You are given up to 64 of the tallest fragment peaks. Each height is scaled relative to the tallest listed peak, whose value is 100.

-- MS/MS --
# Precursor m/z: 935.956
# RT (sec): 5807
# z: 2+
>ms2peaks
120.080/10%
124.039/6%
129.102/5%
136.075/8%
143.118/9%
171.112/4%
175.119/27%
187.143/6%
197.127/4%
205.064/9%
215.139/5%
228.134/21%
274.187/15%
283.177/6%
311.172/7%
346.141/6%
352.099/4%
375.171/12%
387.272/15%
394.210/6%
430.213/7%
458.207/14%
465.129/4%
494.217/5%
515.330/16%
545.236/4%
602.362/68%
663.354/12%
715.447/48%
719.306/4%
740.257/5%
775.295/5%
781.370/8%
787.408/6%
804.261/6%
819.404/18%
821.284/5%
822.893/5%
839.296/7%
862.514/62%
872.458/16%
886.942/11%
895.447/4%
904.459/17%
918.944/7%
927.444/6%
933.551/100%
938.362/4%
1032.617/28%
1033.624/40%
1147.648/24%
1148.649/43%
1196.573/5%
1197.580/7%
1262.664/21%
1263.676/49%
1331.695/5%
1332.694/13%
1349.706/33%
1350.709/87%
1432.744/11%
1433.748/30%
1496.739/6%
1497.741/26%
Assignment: GLGM[+15.9949]M[+15.9949]SDDVAFLSQLVR
Chance of being right: 99%
Mods: oxidation on M4 and oxidation on M5 | Intensity explained: 56% | Bond coverage: 15 of 16 | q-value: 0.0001 | Precursor neutral mass: 1869.897 Da | Order not fixed by the main ion series: G1-L2
Annotation: 120.080 = F immonium | 143.118 = a2 | 171.112 = b2 | 175.119 = y1 | 205.064 = internal-GM[+15.9949] | 228.134 = b3 | 274.187 = y2 | 311.172 = b4-CH4SO | 352.099 = internal-GM[+15.9949]M[+15.9949] | 375.171 = b4 | 387.272 = y3 | 458.207 = b5-CH4SO | 465.129 = internal-M[+15.9949]SDD | 515.330 = y4 | 545.236 = b6-CH4SO | 602.362 = y5 | 715.447 = y6 | 775.295 = b8-CH4SO | 821.284 = b8-H2O | 839.296 = b8 | 862.514 = y7 | 927.444 = prec-NH3++ | 933.551 = y8 | 938.362 = b9 | 1032.617 = y9 | 1147.648 = y10 | 1262.664 = y11 | 1331.695 = y12-H2O | 1349.706 = y12 | 1432.744 = y13-CH4SO | 1496.739 = y13

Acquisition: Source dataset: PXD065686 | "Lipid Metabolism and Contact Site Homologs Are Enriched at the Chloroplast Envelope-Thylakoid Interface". Derived from Lathyrus oleraceus. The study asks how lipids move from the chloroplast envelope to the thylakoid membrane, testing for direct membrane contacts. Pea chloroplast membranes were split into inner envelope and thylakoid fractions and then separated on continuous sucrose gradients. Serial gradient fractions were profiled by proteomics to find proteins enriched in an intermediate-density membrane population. Proteolytic enzyme: trypsin. Instrument for these spectra: Orbitrap Eclipse.